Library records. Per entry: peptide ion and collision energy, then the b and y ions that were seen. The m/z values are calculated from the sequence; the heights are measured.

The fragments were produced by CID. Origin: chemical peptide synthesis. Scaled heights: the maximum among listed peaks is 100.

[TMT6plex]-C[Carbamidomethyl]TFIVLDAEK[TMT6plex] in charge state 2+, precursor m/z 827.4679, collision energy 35
376.276 51 y1
390.201 13 b1
491.249 13 b2
505.318 9 y2
576.355 100 y3
638.317 28 b3
691.382 32 y4
751.401 49 b4
804.466 43 y5
850.469 32 b5
903.535 36 y6
963.553 23 b6
1016.619 21 y7
1078.580 85 b7
1149.618 6 b8
1163.687 15 y8
1264.735 19 y9
1278.660 19 b9

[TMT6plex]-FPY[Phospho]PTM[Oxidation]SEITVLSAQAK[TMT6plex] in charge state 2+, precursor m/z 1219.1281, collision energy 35
376.276 45 y1
377.239 100 b1
447.313 18 y2
523.824 6 y8++
575.371 18 y3
646.409 33 y4
688.403 4 y11++
717.321 33 b3
733.441 96 y5
812.445 2 y13++
846.525 96 y6
860.971 16 y14++
915.422 6 b5
945.593 43 y7
982.486 16 y15++
1046.641 82 y8
1062.457 12 b6
1149.489 24 b7
1159.725 39 y9
1278.531 14 b8
1288.767 12 y10
1375.799 33 y11
1391.616 24 b9
1492.663 2 b10
1522.835 4 y12
1591.732 6 b11
1623.882 8 y13
1704.816 29 b12
1720.935 49 y14
1963.965 20 y15
1990.943 10 b15

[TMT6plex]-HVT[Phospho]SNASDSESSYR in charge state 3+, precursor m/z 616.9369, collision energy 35
175.119 3 y1
233.652 1 b2++
256.627 1 y4++
321.148 1 y5++
324.159 5 b3++
338.182 9 y2
367.229 33 b1
367.675 5 b4++
422.178 2 y7++
424.697 65 b5++
425.214 40 y3
460.215 76 b6++
466.298 27 b2
501.212 6 y9++
503.731 31 b7++
512.246 100 y4
558.234 13 y10++
561.245 65 b8++
601.750 53 y11++
641.289 36 y5
647.312 5 b3
669.282 23 b10++
692.257 6 y12++
712.798 7 b11++
728.321 67 y6
734.344 6 b4
741.791 4 y13++
756.314 3 b12++
837.846 13 b13++
843.348 77 y7
848.386 9 b5
919.424 8 b6
930.380 95 y8
1001.417 26 y9
1115.460 3 y10
1121.483 3 b8
1202.492 2 y11

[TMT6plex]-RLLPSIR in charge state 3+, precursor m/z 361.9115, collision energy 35
175.119 32 y1
193.639 35 b1++
236.648 41 y4++
250.181 14 b2++
288.203 5 y2
293.190 25 y5++
306.723 21 b3++
355.250 2 b4++
375.235 20 y3
386.271 4 b1
398.766 66 b5++
455.308 62 b6++
472.288 100 y4
499.355 1 b2
585.372 10 y5
612.439 2 b3
698.456 6 y6
796.524 10 b5

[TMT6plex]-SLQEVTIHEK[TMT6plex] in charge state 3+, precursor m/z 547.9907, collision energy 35
317.202 1 b1
321.692 64 y3++
376.276 55 y1
378.234 13 y4++
428.758 18 y5++
430.286 7 b2
478.292 20 y6++
505.318 100 y2
558.345 14 b3
569.327 43 b8++
606.843 2 y8++
633.848 39 b9++
642.377 97 y3
663.385 3 y9++
687.387 49 b4
755.461 12 y4
786.456 19 b5
856.509 8 y5
887.504 26 b6
1000.588 21 b7

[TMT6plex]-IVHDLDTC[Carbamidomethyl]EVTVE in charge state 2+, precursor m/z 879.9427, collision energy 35
592.303 8 b8++
656.824 100 b9++
694.409 8 b4
706.358 100 b10++
756.882 65 b11++
806.416 15 b12++
807.493 8 b5
922.520 12 b6
1023.567 8 b7
1312.641 8 b9
1411.709 12 b10

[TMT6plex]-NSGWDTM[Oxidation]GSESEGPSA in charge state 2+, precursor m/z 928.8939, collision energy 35
274.140 10 y3
331.161 35 y4
344.213 10 b1
431.245 10 b2
460.204 15 y5
488.267 10 b3
547.236 30 y6
674.346 50 b4
676.278 60 y7
763.310 10 y8
789.373 30 b5
820.332 35 y9
890.421 25 b6
967.367 20 y10
1037.456 55 b7
1068.415 20 y11
1094.477 20 b8
1181.509 30 b9
1183.442 95 y12
1310.552 65 b10
1397.584 30 b11
1513.575 5 y15
1526.627 100 b12
1583.648 35 b13

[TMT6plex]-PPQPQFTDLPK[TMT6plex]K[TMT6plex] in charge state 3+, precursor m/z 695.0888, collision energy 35
376.276 8 y1
415.797 19 y3++
472.339 100 y4++
529.852 4 y5++
552.334 21 b3
580.376 4 y6++
649.387 1 b4
653.910 5 y7++
733.534 3 y2
766.466 27 y9++
777.446 5 b5
830.586 21 y3
854.495 4 b11++
879.022 16 y11++
924.514 2 b6
943.670 8 y4
1025.562 1 b7
1058.697 3 y5
1140.589 39 b8
1159.745 2 y6
1253.673 5 b9
1531.925 1 y9

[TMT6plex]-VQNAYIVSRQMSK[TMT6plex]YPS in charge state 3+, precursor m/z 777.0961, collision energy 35
329.239 27 b1
457.297 13 b2
571.340 27 b3
630.867 27 b9++
642.377 40 b4
656.848 7 y9++
694.896 13 b10++
706.382 13 y10++
723.424 67 y4
760.416 20 b11++
762.924 13 y11++
803.932 7 b12++
805.441 53 b5
810.456 27 y5
844.456 20 y12++
879.974 13 y13++
918.525 47 b6
936.996 27 y14++
941.496 20 y6
982.561 20 b13++
1001.025 100 y15++
1017.593 27 b7
1064.093 20 b14++
1069.555 27 y7
1104.625 7 b8

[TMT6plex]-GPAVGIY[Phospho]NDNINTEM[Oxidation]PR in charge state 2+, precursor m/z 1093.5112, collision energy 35
384.244 3 b2
419.207 9 y3
455.282 28 b3
548.250 4 y4
553.251 2 y9++
554.350 74 b4
611.371 21 b5
649.297 6 y5
724.456 28 b6
763.340 18 y6
876.424 6 y7
950.419 8 y16++
967.485 10 b7
990.467 88 y8
1081.528 4 b8
1105.494 4 y9
1196.555 100 b9
1219.537 7 y10
1310.598 11 b10
1423.682 19 b11
1462.567 12 y11
1537.725 12 b12
1575.651 5 y12
1632.672 45 y13
1638.773 2 b13
1731.741 13 y14
1767.815 17 b14
1802.778 2 y15
1899.831 8 y16
1914.851 8 b15

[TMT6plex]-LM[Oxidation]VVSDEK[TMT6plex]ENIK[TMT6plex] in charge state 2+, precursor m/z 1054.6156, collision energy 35
343.254 10 b1
376.276 29 y1
489.360 8 y2
490.290 9 b2
589.358 12 b3
603.403 35 y3
609.877 30 y6++
667.390 5 y7++
688.427 20 b4
688.897 5 b8++
710.906 16 y8++
732.445 8 y4
753.418 5 b9++
760.440 8 y9++
775.459 6 b5
810.439 20 b10++
866.981 17 b11++
883.492 12 y11++
890.485 65 b6
1019.528 16 b7
1089.703 34 y5
1218.746 100 y6
1333.773 18 y7
1376.786 6 b8
1420.805 40 y8
1505.829 21 b9
1519.873 27 y9
1618.942 10 y10
1619.871 19 b10
1732.956 26 b11
1765.977 4 y11

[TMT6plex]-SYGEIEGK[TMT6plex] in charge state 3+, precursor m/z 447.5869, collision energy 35
217.152 2 y2++
281.674 6 y3++
317.202 1 b1
338.216 42 y4++
376.276 44 y1
402.737 5 y5++
431.248 13 y6++
433.297 100 y2
480.266 14 b2
512.779 1 y7++
537.287 3 b3
562.340 78 y3
666.330 33 b4
675.424 9 y4
779.414 6 b5

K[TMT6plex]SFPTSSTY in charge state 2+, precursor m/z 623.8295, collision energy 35
182.081 2 y1
283.129 15 y2
345.213 2 b4++
370.161 3 y3
395.737 1 b5++
439.253 7 b6++
445.297 10 b2
457.193 5 y4
482.769 11 b7++
533.293 100 b8++
558.241 6 y5
592.366 66 b3
655.293 42 y6
689.418 2 b4
790.466 14 b5
802.362 7 y7
877.498 13 b6
964.530 22 b7
1065.578 1 b8

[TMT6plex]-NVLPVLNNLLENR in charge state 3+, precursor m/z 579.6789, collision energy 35
175.119 6 y1
266.148 1 y4++
289.162 24 y2
322.690 3 y5++
344.213 1 b1
379.711 6 y6++
418.204 64 y3
436.733 13 y7++
443.282 15 b2
493.275 25 y8++
531.289 100 y4
542.809 6 y9++
556.366 76 b3
591.336 18 y10++
644.373 37 y5
647.878 7 y11++
653.418 7 b4
697.412 6 y12++
752.487 55 b5
758.416 19 y6
865.571 19 b6
872.458 28 y7
979.614 4 b7
985.543 9 y8
1093.657 3 b8
1181.664 1 y10